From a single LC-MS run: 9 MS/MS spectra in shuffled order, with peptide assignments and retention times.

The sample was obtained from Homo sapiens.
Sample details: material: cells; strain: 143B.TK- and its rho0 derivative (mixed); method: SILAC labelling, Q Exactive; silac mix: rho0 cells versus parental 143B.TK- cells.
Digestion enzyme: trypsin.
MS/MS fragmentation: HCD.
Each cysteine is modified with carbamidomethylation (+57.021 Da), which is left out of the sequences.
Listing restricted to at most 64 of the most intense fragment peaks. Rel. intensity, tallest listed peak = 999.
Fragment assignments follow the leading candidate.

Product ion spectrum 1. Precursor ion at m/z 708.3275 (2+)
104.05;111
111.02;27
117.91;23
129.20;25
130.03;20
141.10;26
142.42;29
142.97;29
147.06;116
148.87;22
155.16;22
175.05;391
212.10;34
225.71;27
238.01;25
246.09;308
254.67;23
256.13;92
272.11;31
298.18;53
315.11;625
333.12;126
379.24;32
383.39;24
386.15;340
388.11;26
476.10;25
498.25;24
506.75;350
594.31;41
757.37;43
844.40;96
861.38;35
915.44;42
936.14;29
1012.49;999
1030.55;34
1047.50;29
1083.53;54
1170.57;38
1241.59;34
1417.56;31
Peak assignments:
- y6+, 594.31
- y7+ +Y, 757.37
- y8+ +S, 844.40
- y9+ +A, 915.44
- y10+ +P, 1012.49
- y10++, 506.75
- y11+ +A, 1083.53
- y12+ +S, 1170.57
- y13+ +A, 1241.59
- b1+ +[+43.0058]-M, 175.05
- b2+ +A, 246.09
- b3+ +S, 333.12
- b3-H2O+, 315.11
- b4-H2O+, 386.15
- a1+, 147.06
- SAP internal, 256.13
- immonium M, 104.05
Ranking:
1) [+43.0058]-MASAPASYGSTTTK - 99%
Retention time: 66.2 min

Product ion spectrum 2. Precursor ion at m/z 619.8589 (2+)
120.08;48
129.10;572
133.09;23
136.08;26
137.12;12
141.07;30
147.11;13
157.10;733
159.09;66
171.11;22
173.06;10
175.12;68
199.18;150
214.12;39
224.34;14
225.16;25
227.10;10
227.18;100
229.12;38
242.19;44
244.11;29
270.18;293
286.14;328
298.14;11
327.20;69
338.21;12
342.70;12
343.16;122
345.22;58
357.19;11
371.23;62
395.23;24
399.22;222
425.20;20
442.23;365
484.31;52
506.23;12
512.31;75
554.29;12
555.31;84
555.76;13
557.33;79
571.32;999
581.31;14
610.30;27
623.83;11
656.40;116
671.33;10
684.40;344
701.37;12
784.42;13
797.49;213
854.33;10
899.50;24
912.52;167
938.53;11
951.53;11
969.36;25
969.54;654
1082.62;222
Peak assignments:
- y1+ +R, 175.12
- y3+ +AV, 345.22
- y5+ +PE, 571.32
- y6+ +L, 684.40
- y6++, 342.70
- y7+ +L, 797.49
- y8+ +D, 912.52
- y9+ +G, 969.54
- y10+ +L, 1082.62
- b1+ +[+43.0058]-L, 157.10
- b2+ +L, 270.18
- b3+ +G, 327.20
- b4+ +D, 442.23
- b5+ +L, 555.31
- y5-NH3+, 554.29
- y9-H2O+, 951.53
- a1+, 129.10
- a2+, 242.19
- LG internal, 171.11
- GD internal, 173.06
- LL-CO internal, 199.18
- PE internal, 227.10
- LL internal, 227.18
- DL internal, 229.12
- LGD internal, 286.14
- PEA internal, 298.14
- LGDL internal, 399.22
Ranking:
1) [+43.0058]-LLGDLLPEAVR - 99%
Retention time: 198.7 min

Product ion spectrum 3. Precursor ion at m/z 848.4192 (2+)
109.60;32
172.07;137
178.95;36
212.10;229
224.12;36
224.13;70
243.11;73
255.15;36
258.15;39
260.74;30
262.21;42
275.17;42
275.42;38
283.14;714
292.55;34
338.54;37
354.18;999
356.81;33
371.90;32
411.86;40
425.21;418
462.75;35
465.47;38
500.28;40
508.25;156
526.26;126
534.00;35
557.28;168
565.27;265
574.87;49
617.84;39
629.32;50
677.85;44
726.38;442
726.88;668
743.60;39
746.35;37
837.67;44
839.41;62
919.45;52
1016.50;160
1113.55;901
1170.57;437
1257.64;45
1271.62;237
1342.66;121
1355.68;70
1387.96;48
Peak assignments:
- y2+ +QK, 275.17
- y9+, 919.45
- y10+ +P, 1016.50
- y11+ +P, 1113.55
- y11++, 557.28
- y12+ +G, 1170.57
- y13+ +T, 1271.62
- y14+ +A, 1342.66
- b2+ +[+43.0058]-PA, 212.10
- b3+ +A, 283.14
- b4+ +A, 354.18
- b5+ +A, 425.21
- b6+ +T, 526.26
- y2-NH3+, 258.15
- b6-H2O+, 508.25
- b7-H2O+, 565.27
- a3+, 255.15
- prec-H2O++, 839.41
- GN internal, 172.07
Ranking:
1) [+43.0058]-PAAAATGPPPGNTSSTQK - 99%
Retention time: 48.2 min

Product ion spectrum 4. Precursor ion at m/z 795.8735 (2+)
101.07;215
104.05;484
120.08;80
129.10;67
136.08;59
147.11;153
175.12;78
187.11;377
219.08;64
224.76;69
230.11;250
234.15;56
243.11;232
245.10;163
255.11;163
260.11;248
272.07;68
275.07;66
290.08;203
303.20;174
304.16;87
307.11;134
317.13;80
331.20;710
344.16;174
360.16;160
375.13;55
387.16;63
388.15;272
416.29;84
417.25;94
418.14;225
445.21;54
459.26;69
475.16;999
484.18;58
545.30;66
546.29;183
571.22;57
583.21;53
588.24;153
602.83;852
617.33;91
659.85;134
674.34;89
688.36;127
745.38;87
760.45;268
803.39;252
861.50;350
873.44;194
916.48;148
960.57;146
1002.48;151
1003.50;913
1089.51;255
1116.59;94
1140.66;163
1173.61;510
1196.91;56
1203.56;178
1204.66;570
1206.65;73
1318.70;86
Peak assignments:
- y1+ +K, 147.11
- y2+ +S, 234.15
- y3+ +P, 331.20
- y4+ +Q, 459.26
- y5+ +S, 546.29
- y6+ +A, 617.33
- y7+ +A, 688.36
- y8+ +D, 803.39
- y9+ +L, 916.48
- y10+ +S, 1003.50
- y11+ +L, 1116.59
- y12+ +G, 1173.61
- b2+ +[+43.0058]-DM, 290.08
- b3+ +Q, 418.14
- b4+ +G, 475.16
- b5+ +L, 588.24
- y1-H2O+, 129.10
- b2-H2O+, 272.07
- b5-NH3+, 571.22
- AAS internal, 230.11
- MQ internal, 260.11
- MQG internal, 317.13
- immonium Q, 101.07
- immonium M, 104.05
Ranking:
1) [+43.0058]-DMQGLSLDAASQPSK - 99%
Retention time: 129.4 min

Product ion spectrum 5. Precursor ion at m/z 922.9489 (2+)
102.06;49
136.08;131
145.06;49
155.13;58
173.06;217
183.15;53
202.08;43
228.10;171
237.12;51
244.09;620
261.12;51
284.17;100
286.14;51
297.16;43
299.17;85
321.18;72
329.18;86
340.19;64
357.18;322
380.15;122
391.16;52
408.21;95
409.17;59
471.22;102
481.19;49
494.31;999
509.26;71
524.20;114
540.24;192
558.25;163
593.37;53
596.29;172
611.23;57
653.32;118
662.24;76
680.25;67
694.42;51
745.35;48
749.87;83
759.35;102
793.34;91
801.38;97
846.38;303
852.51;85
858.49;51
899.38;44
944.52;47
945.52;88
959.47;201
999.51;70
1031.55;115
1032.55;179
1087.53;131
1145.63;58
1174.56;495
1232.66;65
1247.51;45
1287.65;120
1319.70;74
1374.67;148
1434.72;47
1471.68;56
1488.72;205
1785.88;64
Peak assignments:
- y3+ +SSK, 321.18
- y4+ +S, 408.21
- y5+ +T, 509.26
- y6+ +S, 596.29
- y7+ +Y, 759.35
- y8+ +S, 846.38
- y9+ +L, 959.47
- y10+ +Q, 1087.53
- y11+ +S, 1174.56
- y12+ +L, 1287.65
- y13+ +S, 1374.67
- y14+ +N, 1488.72
- b1+ +[+43.0058]-E, 173.06
- b2+ +A, 244.09
- b3+ +L, 357.18
- b4+ +N, 471.22
- b5+ +S, 558.25
- b9+, 999.51
- y14-NH3+, 1471.68
- b5-H2O+, 540.24
- b6-H2O+, 653.32
- a1+, 145.06
- a3+, 329.18
- NS internal, 202.08
- ALN internal, 299.17
- immonium E, 102.06
- immonium Y, 136.08
Ranking:
1) [+43.0058]-EALNSLSQLSYSTSSSK - 99%
Retention time: 163.1 min

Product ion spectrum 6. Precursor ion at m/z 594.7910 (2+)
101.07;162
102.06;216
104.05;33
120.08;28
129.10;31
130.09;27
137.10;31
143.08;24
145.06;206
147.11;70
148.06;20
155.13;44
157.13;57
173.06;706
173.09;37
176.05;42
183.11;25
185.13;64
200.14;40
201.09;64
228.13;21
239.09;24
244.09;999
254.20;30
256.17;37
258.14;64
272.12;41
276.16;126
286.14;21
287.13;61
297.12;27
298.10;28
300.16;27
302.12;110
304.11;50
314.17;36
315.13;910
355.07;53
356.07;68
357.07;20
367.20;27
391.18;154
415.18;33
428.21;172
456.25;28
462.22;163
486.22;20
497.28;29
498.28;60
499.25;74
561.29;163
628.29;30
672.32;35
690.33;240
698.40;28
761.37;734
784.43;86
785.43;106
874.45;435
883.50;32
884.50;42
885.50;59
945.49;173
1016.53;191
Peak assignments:
- y1+ +K, 147.11
- y2+ +E, 276.16
- y3+ +D, 391.18
- y4+ +A, 462.22
- y5+ +V, 561.29
- y6+ +E, 690.33
- y7+ +A, 761.37
- y8+ +L, 874.45
- y9+ +A, 945.49
- y10+ +A, 1016.53
- b1+ +[+43.0058]-E, 173.06
- b2+ +A, 244.09
- b3+ +A, 315.13
- b4+ +L, 428.21
- b5+ +A, 499.25
- b6+ +E, 628.29
- y1-H2O+, 129.10
- y1-NH3+, 130.09
- y2-H2O+, 258.14
- y6-H2O+, 672.32
- b3-H2O+, 297.12
- a1+, 145.06
- a3+, 287.13
- AA internal, 143.08
- AL-CO internal, 157.13
- AE-CO internal, 173.09
- AL internal, 185.13
- AE internal, 201.09
- AAL internal, 256.17
- VAD internal, 286.14
- AEV internal, 300.16
- LAE internal, 314.17
- EVAD internal, 415.18
- immonium E, 102.06
Ranking:
1) [+43.0058]-EAALAEVADEK - 99%
Retention time: 125.0 min

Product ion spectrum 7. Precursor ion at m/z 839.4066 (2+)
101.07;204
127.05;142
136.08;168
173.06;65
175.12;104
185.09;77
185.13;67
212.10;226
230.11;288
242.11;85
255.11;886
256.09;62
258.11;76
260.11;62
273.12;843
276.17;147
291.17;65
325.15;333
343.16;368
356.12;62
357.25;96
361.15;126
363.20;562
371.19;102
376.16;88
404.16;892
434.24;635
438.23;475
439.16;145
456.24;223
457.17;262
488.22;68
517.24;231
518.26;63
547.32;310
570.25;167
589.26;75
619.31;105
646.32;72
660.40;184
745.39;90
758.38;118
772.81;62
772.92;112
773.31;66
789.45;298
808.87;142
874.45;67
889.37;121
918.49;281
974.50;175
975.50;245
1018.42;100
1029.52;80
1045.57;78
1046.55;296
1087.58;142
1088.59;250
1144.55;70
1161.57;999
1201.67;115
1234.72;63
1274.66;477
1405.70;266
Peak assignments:
- y1+ +R, 175.12
- y2+ +T, 276.17
- y3+ +S, 363.20
- y4+ +A, 434.24
- y5+ +L, 547.32
- y6+ +L, 660.40
- y7+ +E, 789.45
- y8+ +E, 918.49
- y9+ +Q, 1046.55
- y10+ +D, 1161.57
- y11+ +L, 1274.66
- y12+ +M, 1405.70
- b2+ +[+43.0058]-TQ, 273.12
- b3+ +M, 404.16
- b4+ +L, 517.24
- b7+ +DQE, 889.37
- b8+ +E, 1018.42
- y9-NH3+, 1029.52
- y10-NH3+, 1144.55
- y13-H2O++, 758.38
- b2-H2O+, 255.11
- b2-NH3+, 256.09
- a3+, 376.16
- LA internal, 185.13
- QE-CO internal, 230.11
- QE internal, 258.11
- QM internal, 260.11
- QMLD internal, 488.22
- immonium Q, 101.07
Ranking:
1) [+43.0058]-TQMLDQEELLASTR - 99%
Retention time: 165.4 min

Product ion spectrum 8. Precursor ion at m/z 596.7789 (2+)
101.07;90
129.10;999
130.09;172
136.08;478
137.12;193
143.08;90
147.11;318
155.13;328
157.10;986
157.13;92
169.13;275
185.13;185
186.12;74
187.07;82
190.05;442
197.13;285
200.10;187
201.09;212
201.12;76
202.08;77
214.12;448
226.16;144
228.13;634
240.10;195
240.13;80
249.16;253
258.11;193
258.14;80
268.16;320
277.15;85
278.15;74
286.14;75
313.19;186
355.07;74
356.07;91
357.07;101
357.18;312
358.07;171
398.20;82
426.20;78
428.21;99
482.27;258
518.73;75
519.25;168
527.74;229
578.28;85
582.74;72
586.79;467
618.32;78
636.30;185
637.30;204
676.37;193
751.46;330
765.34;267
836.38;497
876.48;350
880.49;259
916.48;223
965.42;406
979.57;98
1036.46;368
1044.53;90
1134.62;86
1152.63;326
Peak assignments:
- y1+ +K, 147.11
- y2+ +M, 278.15
- y6+, 636.30
- y7+ +E, 765.34
- y8+ +A, 836.38
- y9+ +E, 965.42
- y10+ +A, 1036.46
- y10++, 518.73
- b1+ +[+43.0058]-L, 157.10
- b2+ +A, 228.13
- b3+ +E, 357.18
- b4+ +A, 428.21
- y1-NH3+, 130.09
- a1+, 129.10
Ranking:
1) [+43.0058]-LAEAESEAAMK - 99%
Retention time: 117.1 min

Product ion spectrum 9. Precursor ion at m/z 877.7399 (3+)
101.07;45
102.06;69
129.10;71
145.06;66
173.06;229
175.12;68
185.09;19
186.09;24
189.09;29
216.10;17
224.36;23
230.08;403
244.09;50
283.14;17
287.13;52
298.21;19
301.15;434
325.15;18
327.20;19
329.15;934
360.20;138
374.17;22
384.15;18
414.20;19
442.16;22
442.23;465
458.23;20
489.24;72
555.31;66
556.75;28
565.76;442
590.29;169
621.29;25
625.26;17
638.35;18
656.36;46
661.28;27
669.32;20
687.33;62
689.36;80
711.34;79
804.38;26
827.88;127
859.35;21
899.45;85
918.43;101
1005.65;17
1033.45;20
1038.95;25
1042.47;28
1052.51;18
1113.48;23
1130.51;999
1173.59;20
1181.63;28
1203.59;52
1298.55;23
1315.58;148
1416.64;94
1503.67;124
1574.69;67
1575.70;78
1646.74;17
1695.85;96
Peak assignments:
- y1+ +R, 175.12
- y3+ +GQ, 360.20
- y4+ +E, 489.24
- y5+ +T, 590.29
- y6+ +V, 689.36
- y7+ +D, 804.38
- y8+ +N, 918.43
- y9+ +D, 1033.45
- y10+ +P, 1130.51
- y10++, 565.76
- y12+ +GQ, 1315.58
- y13+ +T, 1416.64
- y14+ +S, 1503.67
- y15+ +A, 1574.69
- y20++, 1038.95
- b1+ +[+43.0058]-E, 173.06
- b2+ +G, 230.08
- b3+ +V, 329.15
- b4+ +I, 442.23
- b5+ +L, 555.31
- b6+ +T, 656.36
- b8+ +NE, 899.45
- y5-NH3++, 287.13
- y10-NH3+, 1113.48
- y10-H2O++, 556.75
- y12-NH3+, 1298.55
- b6-H2O+, 638.35
- a1+, 145.06
- a3+, 301.15
- GQ internal, 186.09
- ST internal, 189.09
- TN internal, 216.10
- NE internal, 244.09
- GQP internal, 283.14
- STGQ internal, 374.17
- PDND internal, 442.16
- LTNE internal, 458.23
- immonium Q, 101.07
- immonium E, 102.06
- y15+ isotope, 1575.70
Ranking:
1) [+43.0058]-EGVILTNESAASTGQPDNDVTEGQR - 99%
Retention time: 134.2 min